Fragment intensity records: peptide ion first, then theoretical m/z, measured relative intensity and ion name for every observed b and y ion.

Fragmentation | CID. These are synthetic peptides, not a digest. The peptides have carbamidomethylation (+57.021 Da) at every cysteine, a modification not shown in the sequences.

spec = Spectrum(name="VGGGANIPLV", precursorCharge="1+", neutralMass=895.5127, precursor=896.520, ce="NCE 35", mz=np.array([328.223,441.307,456.220,555.350,569.304,666.357,683.409,740.430,779.441,797.452]), i=np.array([32,21,54,11,1000,43,11,21,258,32]), annotation=["y3","y4","b6","y5","b7","b8","y7","y8","b9","y9"])

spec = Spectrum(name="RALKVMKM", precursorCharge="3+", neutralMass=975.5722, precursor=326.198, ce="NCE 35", mz=np.array([150.058,228.146,235.166,254.635,278.153,284.700,318.682,341.230,350.220,409.194,410.743,414.268,469.325,508.262,568.393,699.433]), i=np.array([138,62,62,508,138,338,31,431,31,385,31,1000,477,292,46,31]), annotation=["y1","b2","b4 2+","y4 2+","y2","b5 2+","y5 2+","b3","b6 2+","y3","y7 2+","b7 2+","b4","y4","b5","b6"])

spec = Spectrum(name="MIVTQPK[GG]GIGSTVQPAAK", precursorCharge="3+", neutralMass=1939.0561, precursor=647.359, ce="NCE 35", mz=np.array([218.150,245.132,344.200,386.240,445.248,486.280,514.298,541.805,573.307,613.367,635.859,664.356,684.386,714.414,748.415,777.919,798.939,801.446,848.473,858.468,897.483,905.015,912.497,1028.573,1082.603]), i=np.array([10,100,60,50,40,10,70,20,150,90,230,10,360,60,40,20,220,50,1000,130,10,50,20,20,10]), annotation=["y2","b2","b3","y4","b4","y10 2+","y5","b9 2+","b5","y6","y12 2+","b12 2+","y13 2+","y7","y14 2+","b14 2+","y15 2+","y8","y16 2+","y9","b17 2+","y17 2+","b7","y11","b9"])

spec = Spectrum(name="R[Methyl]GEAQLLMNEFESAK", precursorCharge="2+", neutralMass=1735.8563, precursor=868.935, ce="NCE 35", mz=np.array([305.182,357.188,391.730,412.693,428.225,434.225,457.250,478.213,514.271,534.755,556.284,578.793,581.293,591.297,652.327,655.326,669.368,690.845,710.336,716.848,755.366,760.364,782.452,783.877,795.883,824.378,913.492,955.419,1027.535,1068.503,1156.578,1181.587,1303.646,1309.646,1380.683,1432.689,1519.721,1566.747,1590.758]), i=np.array([310,140,170,40,90,180,80,40,20,30,230,840,440,40,140,60,560,130,180,80,560,230,770,690,240,430,710,460,370,340,1000,160,440,70,170,760,190,70,330]), annotation=["y3","b3","b7 2+","y7 2+","b4","y4","b8 2+","y8 2+","b9 2+","y9 2+","b5","b10 2+","y5","y10 2+","b11 2+","y11 2+","b6","y12 2+","y6","b12 2+","y13 2+","b13 2+","b7","y14 2+","b14 2+","y7","b8","y8","b9","y9","b10","y10","b11","y11","y12","b12","b13","y14","b14"])

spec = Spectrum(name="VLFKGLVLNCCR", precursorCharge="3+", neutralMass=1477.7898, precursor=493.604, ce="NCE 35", mz=np.array([175.119,213.160,248.094,305.115,329.718,335.150,360.228,361.657,379.252,411.191,435.794,467.733,488.323,545.345,560.292,572.831,609.223,633.826,652.846,658.429,690.368,722.307,757.497,870.581]), i=np.array([20,120,10,80,10,50,10,190,70,30,100,20,50,20,30,40,360,1000,10,90,130,80,270,50]), annotation=["y1","b2","y3 2+","y4 2+","b6 2+","y2","b3","y5 2+","b7 2+","y6 2+","b8 2+","y7 2+","b4","b5","y9 2+","b10 2+","y4","y10 2+","b11 2+","b6","y11 2+","y5","b7","b8"])

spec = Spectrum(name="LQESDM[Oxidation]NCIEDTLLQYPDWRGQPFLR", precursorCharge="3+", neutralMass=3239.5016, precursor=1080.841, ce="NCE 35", mz=np.array([371.193,437.256,458.225,530.296,532.324,573.251,587.809,636.336,660.383,717.867,720.287,781.897,834.330,838.439,894.981,945.505,994.360,1003.018,1059.585,1067.539,1107.445,1124.081,1174.612,1204.097,1236.487,1261.118,1262.560,1271.664,1334.636,1351.514,1355.100,1392.149,1403.626,1434.728,1435.665,1452.562,1477.160,1500.187,1533.702,1565.646,1678.730,1788.954,1806.788,1890.002,1969.852]), i=np.array([40,20,20,580,60,30,30,290,20,910,40,390,30,350,130,290,110,140,420,290,30,260,10,220,40,240,220,20,310,40,10,230,80,20,690,10,10,1000,30,50,60,20,100,10,60]), annotation=["b3","y7 2+","b4","y8 2+","y4","b5","y9 2+","y10 2+","y5","y11 2+","b6","y12 2+","b7","y13 2+","y14 2+","y15 2+","b8","y16 2+","y8","y17 2+","b9","y18 2+","y9","y19 2+","b10","y20 2+","b20 2+","y10","y21 2+","b11","b22 2+","y22 2+","b23 2+","y11","y23 2+","b12","b24 2+","y24 2+","b25 2+","b13","b14","y14","b15","y15","b16"])

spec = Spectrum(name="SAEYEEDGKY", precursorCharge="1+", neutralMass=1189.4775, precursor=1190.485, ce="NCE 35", mz=np.array([367.198,451.182,482.225,580.225,611.267,709.268,740.310,824.294,881.316,903.373,1009.411,1032.416,1103.453]), i=np.array([100,80,250,270,280,360,250,810,520,1000,910,330,40]), annotation=["y3","b4","y4","b5","y5","b6","y6","b7","b8","y7","b9","y8","y9"])

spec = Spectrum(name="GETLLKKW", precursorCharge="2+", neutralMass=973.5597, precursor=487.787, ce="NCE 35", mz=np.array([187.071,205.097,288.119,321.695,333.192,344.231,385.742,394.755,401.203,459.276,461.287,514.287,642.382,770.477,788.503]), i=np.array([20,490,10,20,194,10,245,204,61,51,20,143,561,1000,133]), annotation=["b2","y1","b3","b6 2+","y2","y5 2+","b7 2+","y6 2+","b4","y7 2+","y3","b5","b6","b7","y6"])

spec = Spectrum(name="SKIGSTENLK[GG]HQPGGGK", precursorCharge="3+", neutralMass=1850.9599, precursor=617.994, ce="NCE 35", mz=np.array([216.134,261.156,329.218,340.677,386.240,415.230,461.746,473.272,518.288,543.289,574.320,575.310,586.817,639.831,655.347,680.347,690.355,703.362,719.376,733.871,762.382,767.902,796.413,817.405,818.924,824.924,853.434,922.485,930.489]), i=np.array([110,10,90,30,20,130,30,10,40,50,100,80,60,10,40,70,50,20,120,130,1000,20,20,10,830,20,30,20,10]), annotation=["b2","y3","b3","y7 2+","b4","y5","y8 2+","b5","y9 2+","y6","b6","y10 2+","b10 2+","y11 2+","b11 2+","y7","y12 2+","b7","b12 2+","y13 2+","y14 2+","b13 2+","b14 2+","b8","y15 2+","b15 2+","b16 2+","y8","b9"])